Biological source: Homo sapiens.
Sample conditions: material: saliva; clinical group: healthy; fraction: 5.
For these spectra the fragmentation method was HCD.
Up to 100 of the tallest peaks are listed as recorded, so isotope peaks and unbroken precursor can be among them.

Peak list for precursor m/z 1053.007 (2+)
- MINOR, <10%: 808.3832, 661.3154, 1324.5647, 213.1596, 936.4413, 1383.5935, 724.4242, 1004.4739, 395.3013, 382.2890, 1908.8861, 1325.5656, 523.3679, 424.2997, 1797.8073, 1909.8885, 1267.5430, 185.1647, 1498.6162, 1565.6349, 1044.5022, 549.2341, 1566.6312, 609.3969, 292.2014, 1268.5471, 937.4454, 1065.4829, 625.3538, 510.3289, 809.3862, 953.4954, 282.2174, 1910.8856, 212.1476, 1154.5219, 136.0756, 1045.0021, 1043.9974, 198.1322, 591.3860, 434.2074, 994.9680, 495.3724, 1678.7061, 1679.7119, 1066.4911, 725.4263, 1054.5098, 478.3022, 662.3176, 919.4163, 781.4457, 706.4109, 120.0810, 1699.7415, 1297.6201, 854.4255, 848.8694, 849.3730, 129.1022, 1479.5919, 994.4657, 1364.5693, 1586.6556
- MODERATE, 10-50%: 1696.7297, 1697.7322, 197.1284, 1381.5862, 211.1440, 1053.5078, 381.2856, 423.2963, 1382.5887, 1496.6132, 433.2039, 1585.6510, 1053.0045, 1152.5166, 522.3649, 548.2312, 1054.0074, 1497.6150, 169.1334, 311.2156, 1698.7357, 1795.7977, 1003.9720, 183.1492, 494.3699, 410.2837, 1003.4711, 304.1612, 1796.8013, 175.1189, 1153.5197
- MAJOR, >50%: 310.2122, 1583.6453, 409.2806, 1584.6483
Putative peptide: VPLVISDGGDSEQFIDEER (confidence 99%)
Modified residues: none; Molecular formula: C90H141N23O35; Matched intensity: 99%; Protein's organism: Homo sapiens; Neutral mass: 2103.999 Da; Order taken from the database: none
Interpreted peaks:
ion	m/z
b3	310.2122
y14	1583.6453
b4	409.2806
y14 isotope	1584.6483
y15	1696.7297
y15 isotope	1697.7322
b2	197.1284
y12	1381.5862
internal PL	211.1440
prec++ isotope	1053.5078
a4	381.2856
internal PLVI	423.2963
y12 isotope	1382.5887
y13	1496.6132
y3	433.2039
y14 2nd isotope	1585.6510
prec++	1053.0045
y9	1152.5166
b5	522.3649
y4	548.2312
prec++ 2nd isotope	1054.0074
y13 isotope	1497.6150
a2	169.1334
b3 isotope	311.2156
y15 2nd isotope	1698.7357
y16	1795.7977
y18++ isotope	1003.9720
internal PL-CO	183.1492
a5	494.3699
b4 isotope	410.2837
y18++	1003.4711
y2	304.1612
y16 isotope	1796.8013
y1	175.1189
y9 isotope	1153.5197
y6	808.3832
y5	661.3154
y11	1324.5647
internal LV	213.1596
y7	936.4413
y12 2nd isotope	1383.5935
b7	724.4242
y18++ 2nd isotope	1004.4739
a4 isotope	382.2890
y17	1908.8861
y11 isotope	1325.5656
b5 isotope	523.3679
internal PLVI isotope	424.2997
y16 2nd isotope	1797.8073
y17 isotope	1909.8885
y10	1267.5430
internal LV-CO	185.1647
y13 2nd isotope	1498.6162
y14-H2O	1565.6349
prec-H2O++ isotope	1044.5022
y4 isotope	549.2341
y14-H2O isotope	1566.6312
b6	609.3969
b3-H2O	292.2014
y10 isotope	1268.5471
y7 isotope	937.4454
y8	1065.4829
internal PLVISD	625.3538
internal PLVIS	510.3289
y6 isotope	809.3862
b10	953.4954
a3	282.2174
y17 2nd isotope	1910.8856
internal PL isotope	212.1476
y9 2nd isotope	1154.5219
prec-H2O++ 2nd isotope	1045.0021
prec-H2O++	1043.9974
b2 isotope	198.1322
b6-H2O	591.3860
y3 isotope	434.2074
y18-H2O++ isotope	994.9680
a5 isotope	495.3724
y15-H2O	1678.7061
y15-H2O isotope	1679.7119
y8 isotope	1066.4911
b7 isotope	725.4263
prec++ 3rd isotope	1054.5098
y5 isotope	662.3176
y7-NH3	919.4163
b8	781.4457
b7-H2O	706.4109
imm. F	120.0810
y15 3rd isotope	1699.7415
b13	1297.6201
y15++	848.8694
y15++ isotope	849.3730
y13-NH3	1479.5919
y18-H2O++	994.4657
y12-NH3	1364.5693
y14 3rd isotope	1586.6556